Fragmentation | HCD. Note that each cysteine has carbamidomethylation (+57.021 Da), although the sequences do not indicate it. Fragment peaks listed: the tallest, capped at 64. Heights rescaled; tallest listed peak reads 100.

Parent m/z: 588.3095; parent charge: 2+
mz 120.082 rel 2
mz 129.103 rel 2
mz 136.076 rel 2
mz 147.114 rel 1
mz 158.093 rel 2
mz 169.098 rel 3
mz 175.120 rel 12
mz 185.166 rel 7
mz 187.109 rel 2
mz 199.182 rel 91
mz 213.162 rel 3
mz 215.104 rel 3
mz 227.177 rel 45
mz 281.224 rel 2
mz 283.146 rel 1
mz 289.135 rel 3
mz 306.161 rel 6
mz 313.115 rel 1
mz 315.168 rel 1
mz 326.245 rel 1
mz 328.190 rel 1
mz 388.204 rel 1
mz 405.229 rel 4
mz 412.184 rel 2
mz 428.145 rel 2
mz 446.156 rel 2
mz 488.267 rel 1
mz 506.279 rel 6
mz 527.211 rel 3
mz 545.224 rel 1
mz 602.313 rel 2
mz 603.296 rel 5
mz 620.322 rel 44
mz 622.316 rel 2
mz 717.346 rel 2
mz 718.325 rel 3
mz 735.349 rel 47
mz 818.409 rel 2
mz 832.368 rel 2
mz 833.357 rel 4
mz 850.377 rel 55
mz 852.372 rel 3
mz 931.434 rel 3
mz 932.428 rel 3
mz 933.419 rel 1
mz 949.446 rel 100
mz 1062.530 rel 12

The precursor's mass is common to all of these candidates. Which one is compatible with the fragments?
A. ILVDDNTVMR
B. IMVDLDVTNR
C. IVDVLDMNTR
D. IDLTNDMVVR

A, peptide ILVDDNTVMR. For the b and y ions, the match counts are 11 for A, 2 for B, 4 for C and 2 for D.

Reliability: 0.99
Peak annotations: 175.12 (y1), 306.16 (y2), 405.23 (y3), 506.28 (y4), 620.32 (y5), 735.35 (y6), 850.38 (y7), 949.45 (y8), 1062.53 (y9), 227.18 (b2), 326.25 (b3), 158.09 (y1-17), 289.14 (y2-17), 388.20 (y3-17), 488.27 (y4-18), 602.31 (y5-18), 603.30 (y5-17), 717.35 (y6-18), 718.33 (y6-17), 832.37 (y7-18), 833.36 (y7-17), 931.43 (y8-18), 932.43 (y8-17), 199.18 (a2), 185.17 (int LV-28), 187.11 (int VD-28), 213.16 (int LV), 215.10 (int VD), 315.17 (int NTV), 328.19 (int LVD), 446.16 (int DDNT)